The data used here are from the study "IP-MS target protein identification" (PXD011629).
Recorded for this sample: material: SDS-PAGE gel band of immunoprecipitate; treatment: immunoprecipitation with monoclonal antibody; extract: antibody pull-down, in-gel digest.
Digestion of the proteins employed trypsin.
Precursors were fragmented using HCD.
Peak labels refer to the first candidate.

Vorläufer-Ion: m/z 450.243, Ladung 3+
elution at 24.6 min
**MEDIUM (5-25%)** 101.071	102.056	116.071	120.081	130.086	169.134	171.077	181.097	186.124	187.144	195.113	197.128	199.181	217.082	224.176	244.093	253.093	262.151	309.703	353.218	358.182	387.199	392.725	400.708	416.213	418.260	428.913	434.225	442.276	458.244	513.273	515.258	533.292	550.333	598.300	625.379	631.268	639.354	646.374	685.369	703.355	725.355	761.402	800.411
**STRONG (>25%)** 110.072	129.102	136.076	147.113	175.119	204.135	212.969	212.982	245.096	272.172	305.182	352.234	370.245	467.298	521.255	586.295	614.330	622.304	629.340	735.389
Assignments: y1 at 147.113; y2 at 204.135; y3 at 305.182; y4 at 434.225; y5 at 521.255; y6 at 622.304; y7 at 735.389; b3 at 370.245; b4 at 467.298; b5 at 614.330; y1-H2O at 129.102; y1-NH3 at 130.086; y2-H2O at 186.124; y4-H2O at 416.213; b2-H2O at 224.176; b3-H2O at 352.234; b3-NH3 at 353.218; b5-CH4SO at 550.333; p-CH4SO³⁺ at 428.913; int(PM[Oxidation]I) at 358.182; immonium Q at 101.071; immonium E at 102.056
Matches:
- KLQPM[Oxidation]ITSETGK (99%)
Formula: C57H101N15O20S
Share of listed intensity explained: 46%
Bond coverage: 9 of 11
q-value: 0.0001
Neutral mass: 1347.707 Da